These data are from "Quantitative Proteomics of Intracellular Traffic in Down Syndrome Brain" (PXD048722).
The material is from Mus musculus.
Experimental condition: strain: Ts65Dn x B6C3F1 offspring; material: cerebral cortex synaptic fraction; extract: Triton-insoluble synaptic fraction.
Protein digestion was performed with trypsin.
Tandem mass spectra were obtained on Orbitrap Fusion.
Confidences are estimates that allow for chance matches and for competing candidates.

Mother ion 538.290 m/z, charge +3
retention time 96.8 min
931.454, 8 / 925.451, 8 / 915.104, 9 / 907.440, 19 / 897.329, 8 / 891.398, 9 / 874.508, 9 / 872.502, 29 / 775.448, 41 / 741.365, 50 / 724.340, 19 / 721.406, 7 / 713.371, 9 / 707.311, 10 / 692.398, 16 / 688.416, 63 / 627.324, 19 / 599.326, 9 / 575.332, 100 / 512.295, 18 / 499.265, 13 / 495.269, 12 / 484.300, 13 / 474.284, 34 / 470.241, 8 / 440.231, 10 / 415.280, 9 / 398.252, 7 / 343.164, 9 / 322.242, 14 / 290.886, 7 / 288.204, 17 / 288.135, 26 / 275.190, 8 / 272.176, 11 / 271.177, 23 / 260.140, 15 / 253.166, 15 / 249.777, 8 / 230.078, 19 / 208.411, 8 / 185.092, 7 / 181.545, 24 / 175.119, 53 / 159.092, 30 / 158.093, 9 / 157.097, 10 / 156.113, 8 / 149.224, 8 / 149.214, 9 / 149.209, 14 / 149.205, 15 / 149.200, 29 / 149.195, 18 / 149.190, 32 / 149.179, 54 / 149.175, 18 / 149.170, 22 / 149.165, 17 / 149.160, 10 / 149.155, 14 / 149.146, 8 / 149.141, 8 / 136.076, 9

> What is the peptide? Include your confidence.
NDLRQNPSITWIR [very high]

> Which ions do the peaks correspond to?
157.097 int. PS-CO
158.093 y1-NH3
159.092 immonium W
175.119 y1
185.092 int. PS
230.078 b2
260.140 int. TW-CO
271.177 y2-NH3
288.135 int. TW
288.204 y2
343.164 b3
398.252 int. LRQ
474.284 y3
499.265 b4
512.295 int. LRQN
575.332 y4
599.326 a5
627.324 b5
688.416 y5
692.398 y11(2+)
713.371 a6
724.340 b6-NH3
741.365 b6
775.448 y6
872.502 y7
907.440 b8-H2O
925.451 b8

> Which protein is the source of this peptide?
Neuroplastin (Nptn, P97300), residues 125 to 137.